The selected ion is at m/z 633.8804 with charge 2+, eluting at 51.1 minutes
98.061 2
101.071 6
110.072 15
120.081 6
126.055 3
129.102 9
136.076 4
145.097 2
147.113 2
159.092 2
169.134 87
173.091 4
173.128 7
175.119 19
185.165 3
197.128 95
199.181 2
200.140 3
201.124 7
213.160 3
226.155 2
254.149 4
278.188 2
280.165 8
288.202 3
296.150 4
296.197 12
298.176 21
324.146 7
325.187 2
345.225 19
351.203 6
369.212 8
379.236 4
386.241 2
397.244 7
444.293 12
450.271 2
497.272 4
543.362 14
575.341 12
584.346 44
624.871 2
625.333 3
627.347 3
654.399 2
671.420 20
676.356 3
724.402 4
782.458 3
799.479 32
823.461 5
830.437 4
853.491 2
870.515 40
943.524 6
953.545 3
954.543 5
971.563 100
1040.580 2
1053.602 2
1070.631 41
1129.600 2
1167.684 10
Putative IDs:
1. VPVTAQQVVGLR: 99%
Monoisotopic mass: 1265.7456 Da
Precursor error: +0.5 ppm
Explained intensity: 87%
Cleavages seen: 11 of 11
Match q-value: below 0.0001
Observed mass: 1265.746 Da
Order not shown by the fragments: none
What each peak is: 175.119 -> y1; 288.202 -> y2; 345.225 -> y3; 444.293 -> y4; 543.362 -> y5; 671.420 -> y6; 799.479 -> y7; 870.515 -> y8; 971.563 -> y9; 1070.631 -> y10; 1167.684 -> y11; 584.346 -> y11(2+); 197.128 -> b2; 296.197 -> b3; 397.244 -> b4; 724.402 -> b7; 823.461 -> b8; 654.399 -> y6-NH3; 782.458 -> y7-NH3; 853.491 -> y8-NH3; 953.545 -> y9-H2O; 954.543 -> y9-NH3; 1053.602 -> y10-NH3; 575.341 -> y11-H2O(2+); 278.188 -> b3-H2O; 379.236 -> b4-H2O; 450.271 -> b5-H2O; 169.134 -> a2; 624.871 -> p-H2O(2+); 145.097 -> internal TA-CO; 173.091 -> internal TA; 173.128 -> internal VT-CO; 201.124 -> internal VT; 280.165 -> internal PVT-H2O; 298.176 -> internal PVT; 369.212 -> internal PVTA; 497.272 -> internal PVTAQ; 625.333 -> internal PVTAQQ; 101.071 -> immonium Q

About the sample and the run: Organism of origin: Myxococcus xanthus DK 1622. Proteolysis was carried out with trypsin. Source instrument: Q Exactive.